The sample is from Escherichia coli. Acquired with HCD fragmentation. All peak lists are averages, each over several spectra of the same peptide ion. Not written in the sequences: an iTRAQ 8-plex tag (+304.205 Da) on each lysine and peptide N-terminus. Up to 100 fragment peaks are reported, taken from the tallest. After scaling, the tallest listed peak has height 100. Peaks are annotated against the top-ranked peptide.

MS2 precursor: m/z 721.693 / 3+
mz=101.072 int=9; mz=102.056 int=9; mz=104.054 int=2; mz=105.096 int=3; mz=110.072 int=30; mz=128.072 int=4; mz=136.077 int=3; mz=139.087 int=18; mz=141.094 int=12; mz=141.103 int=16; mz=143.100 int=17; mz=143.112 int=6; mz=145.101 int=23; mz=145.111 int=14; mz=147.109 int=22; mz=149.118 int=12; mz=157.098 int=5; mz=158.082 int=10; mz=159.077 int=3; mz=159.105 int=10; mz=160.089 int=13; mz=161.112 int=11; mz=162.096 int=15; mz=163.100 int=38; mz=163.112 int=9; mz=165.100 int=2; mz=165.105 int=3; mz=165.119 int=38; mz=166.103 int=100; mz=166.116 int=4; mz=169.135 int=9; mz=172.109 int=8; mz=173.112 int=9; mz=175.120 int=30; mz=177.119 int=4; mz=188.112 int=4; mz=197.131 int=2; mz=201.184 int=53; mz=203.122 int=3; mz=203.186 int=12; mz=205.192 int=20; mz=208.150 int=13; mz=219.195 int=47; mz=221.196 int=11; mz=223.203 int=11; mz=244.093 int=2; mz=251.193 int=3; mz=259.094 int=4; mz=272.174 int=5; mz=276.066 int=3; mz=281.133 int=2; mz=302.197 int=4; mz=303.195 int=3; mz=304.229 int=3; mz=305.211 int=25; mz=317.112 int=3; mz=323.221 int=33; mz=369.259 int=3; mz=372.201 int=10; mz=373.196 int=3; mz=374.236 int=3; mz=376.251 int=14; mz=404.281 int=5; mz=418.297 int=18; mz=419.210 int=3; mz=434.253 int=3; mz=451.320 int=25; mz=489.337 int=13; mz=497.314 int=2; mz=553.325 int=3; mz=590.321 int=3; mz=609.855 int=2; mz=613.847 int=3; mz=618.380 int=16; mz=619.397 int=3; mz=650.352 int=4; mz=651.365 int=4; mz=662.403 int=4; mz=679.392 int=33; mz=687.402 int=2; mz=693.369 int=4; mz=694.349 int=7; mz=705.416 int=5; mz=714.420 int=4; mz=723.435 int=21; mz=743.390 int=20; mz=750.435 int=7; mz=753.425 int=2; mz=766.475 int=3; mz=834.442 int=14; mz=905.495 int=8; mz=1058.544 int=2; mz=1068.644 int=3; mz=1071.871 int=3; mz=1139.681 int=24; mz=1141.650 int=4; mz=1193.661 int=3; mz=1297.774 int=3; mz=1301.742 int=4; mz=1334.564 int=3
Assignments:
mz,ion
175.120,y1
272.174,y2
419.210,y3
743.390,y6
372.201,y6^2
418.297,b1
489.337,b2
618.380,b3
705.416,b4
905.495,b6
679.392,y6-CH4SO
750.435,y7-CH4SO
687.402,b4-H2O
101.072,imm(Q)
102.056,imm(E)
104.054,imm(M)
305.211,cleaved tag
Peptide matches:
1. LAESEASNDQAPVQM[+15.9949]PR	high
Modifications: oxidation on M15; Formula: C82[13C]7H147N26[15N]O33S; Calculated mass: 2162.0581 Da; Share of listed intensity explained: 19%; Cleavages seen: 9 of 16; Source protein: Z-ring associated protein G (zapG, P0ADW3); Taxon: Escherichia coli; Stretches of unproven order: E5-A6, S7-A11, P12-Q14